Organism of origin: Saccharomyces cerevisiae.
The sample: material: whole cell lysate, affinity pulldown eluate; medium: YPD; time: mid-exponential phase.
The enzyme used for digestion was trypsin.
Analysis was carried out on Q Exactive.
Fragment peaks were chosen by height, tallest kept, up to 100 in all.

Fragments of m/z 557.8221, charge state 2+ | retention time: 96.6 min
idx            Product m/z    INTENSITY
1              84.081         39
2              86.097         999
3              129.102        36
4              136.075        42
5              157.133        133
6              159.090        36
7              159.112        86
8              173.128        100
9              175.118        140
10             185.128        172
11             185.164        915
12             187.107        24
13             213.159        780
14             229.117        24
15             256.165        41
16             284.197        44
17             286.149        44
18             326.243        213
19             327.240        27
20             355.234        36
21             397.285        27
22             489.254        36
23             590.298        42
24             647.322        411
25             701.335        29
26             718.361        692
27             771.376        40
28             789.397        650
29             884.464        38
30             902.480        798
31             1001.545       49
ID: LVLAAGTWQR - very high, 99%
Mods: none
Monoisotopic mass: 1113.6295 Da
Explained intensity: 93%
Bonds covered: 8 of 9
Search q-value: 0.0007
Protein: Elongation factor 3A (YEF3, P16521)
Residues: 905-914
Observed mass: 1113.630 Da
Fragment assignments: 175.118 y1, 489.254 y3, 590.298 y4, 647.322 y5, 718.361 y6, 789.397 y7, 902.480 y8, 1001.545 y9, 213.159 b2, 326.243 b3, 286.149 y2-NH3, 701.335 y6-NH3, 884.464 y8-H2O, 185.164 a2, 157.133 int LA-CO, 185.128 int LA, 256.165 int LAA, 284.197 int VLA, 355.234 int VLAA, 86.097 imm(L/I), 159.090 imm(W)